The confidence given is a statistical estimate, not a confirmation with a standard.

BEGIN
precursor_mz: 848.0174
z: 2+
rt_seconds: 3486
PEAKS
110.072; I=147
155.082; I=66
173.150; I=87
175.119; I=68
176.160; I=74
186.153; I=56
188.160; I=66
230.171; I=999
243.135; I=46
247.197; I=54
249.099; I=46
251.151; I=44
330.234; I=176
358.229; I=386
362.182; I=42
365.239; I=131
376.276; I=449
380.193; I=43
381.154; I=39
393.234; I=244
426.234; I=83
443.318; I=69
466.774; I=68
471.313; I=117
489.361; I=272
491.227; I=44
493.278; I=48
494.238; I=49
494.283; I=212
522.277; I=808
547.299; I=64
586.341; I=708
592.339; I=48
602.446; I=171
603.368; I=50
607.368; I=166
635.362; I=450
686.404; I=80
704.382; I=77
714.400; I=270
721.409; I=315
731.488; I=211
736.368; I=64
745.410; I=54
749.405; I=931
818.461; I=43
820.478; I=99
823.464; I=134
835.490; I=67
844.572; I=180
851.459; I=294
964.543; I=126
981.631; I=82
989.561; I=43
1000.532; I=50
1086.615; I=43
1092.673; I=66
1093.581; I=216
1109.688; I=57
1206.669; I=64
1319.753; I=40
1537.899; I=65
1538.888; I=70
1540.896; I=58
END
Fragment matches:
y1 376.276
y2 489.361
y3 602.446
y4 731.488
y5 844.572
y6 981.631
y7 1109.688
b1 358.229
b2 471.313
b3 586.341
b4 714.400
b5 851.459
b5 2+ 426.234
b6 964.543
b7 1093.581
b7 2+ 547.299
b8 1206.669
b9 1319.753
y7-NH3 1092.673
a1 330.234
a2 443.318
a4 686.404
a5 823.464
int(LE) 243.135
int(HL) 251.151
int(HLE-H2O) 362.182
int(HLE) 380.193
int(DQH) 381.154
int(HLEI) 493.278
int(LDQH) 494.238
imm(H) 110.072
tag ion 230.171
Match: (tmt)-QLDQHLEILK(tmt) (prob. 99%)
Modifications: a TMT 6/10/11-plex tag on the N-terminus and a TMT 6/10/11-plex tag on K10 | Calculated mass: 1694.0133 Da | Backbone bonds with an ion: 9 of 9 | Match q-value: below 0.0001 | Organism: Mus musculus | Observed mass: 1694.020 Da

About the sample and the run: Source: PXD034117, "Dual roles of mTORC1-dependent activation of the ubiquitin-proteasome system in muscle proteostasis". The sample was sourced from Mus musculus. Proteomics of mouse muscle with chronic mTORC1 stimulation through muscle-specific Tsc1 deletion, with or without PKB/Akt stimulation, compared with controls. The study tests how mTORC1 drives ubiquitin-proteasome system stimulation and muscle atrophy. Sample details: material: skeletal muscle. The protease here was trypsin. Note that the instrument was Q Exactive HF.